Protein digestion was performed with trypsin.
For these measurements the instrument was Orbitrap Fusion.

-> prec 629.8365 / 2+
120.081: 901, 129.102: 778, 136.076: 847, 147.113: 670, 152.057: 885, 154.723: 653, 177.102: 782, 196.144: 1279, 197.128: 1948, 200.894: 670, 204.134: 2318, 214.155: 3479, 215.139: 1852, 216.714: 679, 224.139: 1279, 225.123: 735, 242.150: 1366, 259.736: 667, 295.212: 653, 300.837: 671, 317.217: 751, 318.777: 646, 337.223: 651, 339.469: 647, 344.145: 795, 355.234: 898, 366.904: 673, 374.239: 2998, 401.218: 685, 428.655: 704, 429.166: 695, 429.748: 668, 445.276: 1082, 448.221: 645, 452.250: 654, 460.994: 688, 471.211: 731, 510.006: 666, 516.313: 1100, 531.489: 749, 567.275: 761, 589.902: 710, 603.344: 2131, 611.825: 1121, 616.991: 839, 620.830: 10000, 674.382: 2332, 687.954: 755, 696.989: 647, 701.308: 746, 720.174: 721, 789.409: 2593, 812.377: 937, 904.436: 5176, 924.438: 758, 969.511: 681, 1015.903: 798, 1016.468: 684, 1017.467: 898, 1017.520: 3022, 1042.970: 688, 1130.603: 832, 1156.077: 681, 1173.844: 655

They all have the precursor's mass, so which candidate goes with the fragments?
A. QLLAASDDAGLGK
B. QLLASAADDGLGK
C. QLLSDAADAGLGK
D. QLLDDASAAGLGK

D
b and y ion matches: 10 for A, 9 for B, 10 for C and 14 for D.

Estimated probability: 0.99
Peak assignments: 129.102 = y1-H2O; 147.113 = y1; 204.134 = y2; 214.155 = a2; 224.139 = b2-H2O; 225.123 = b2-NH3; 242.150 = b2; 317.217 = y3; 337.223 = b3-H2O; 344.145 = internal-LDD; 355.234 = b3; 374.239 = y4; 445.276 = y5; 452.250 = b4-H2O; 516.313 = y6; 567.275 = b5-H2O; 603.344 = y7; 620.830 = p-H2O^2+; 674.382 = y8; 789.409 = y9; 904.436 = y10; 924.438 = b10-H2O; 1017.520 = y11; 1130.603 = y12